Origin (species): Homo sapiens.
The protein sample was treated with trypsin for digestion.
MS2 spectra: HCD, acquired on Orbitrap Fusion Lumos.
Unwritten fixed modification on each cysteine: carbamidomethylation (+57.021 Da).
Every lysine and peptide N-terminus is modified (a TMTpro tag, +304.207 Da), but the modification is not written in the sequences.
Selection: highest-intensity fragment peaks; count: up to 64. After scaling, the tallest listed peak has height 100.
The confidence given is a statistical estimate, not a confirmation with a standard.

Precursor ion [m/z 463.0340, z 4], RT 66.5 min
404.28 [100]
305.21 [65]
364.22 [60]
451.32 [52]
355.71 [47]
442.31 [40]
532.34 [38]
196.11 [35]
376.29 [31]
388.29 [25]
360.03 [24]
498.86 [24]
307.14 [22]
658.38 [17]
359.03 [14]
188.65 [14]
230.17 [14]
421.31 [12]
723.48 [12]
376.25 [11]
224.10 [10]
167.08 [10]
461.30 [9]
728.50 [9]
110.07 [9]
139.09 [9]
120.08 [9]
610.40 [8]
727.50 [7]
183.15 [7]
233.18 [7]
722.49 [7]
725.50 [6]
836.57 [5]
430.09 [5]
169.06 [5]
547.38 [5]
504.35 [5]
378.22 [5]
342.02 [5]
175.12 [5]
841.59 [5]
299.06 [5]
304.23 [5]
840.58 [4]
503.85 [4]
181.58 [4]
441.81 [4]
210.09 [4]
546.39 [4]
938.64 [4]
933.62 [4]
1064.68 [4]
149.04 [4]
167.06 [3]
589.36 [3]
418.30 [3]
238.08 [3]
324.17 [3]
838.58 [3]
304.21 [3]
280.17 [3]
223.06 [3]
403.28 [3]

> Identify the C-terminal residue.
It is lysine (K).

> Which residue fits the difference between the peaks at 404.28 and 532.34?
Gap of 128.06 observed, consistent with residue mass 128.06 for glutamine (Q).

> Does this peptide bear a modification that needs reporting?
Yes, the peptide has phosphorylation on S4.

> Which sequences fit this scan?
- VQGS[Phospho]PLKK	99%

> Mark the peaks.
451.32 → y1
442.31 → y2++
498.86 → y3++
547.38 → y4++
404.28 → b1
532.34 → b2
589.36 → b3
610.40 → y6-H3PO4++
658.38 → b4-H3PO4
376.29 → a1
504.35 → a2
305.21 → cleaved tag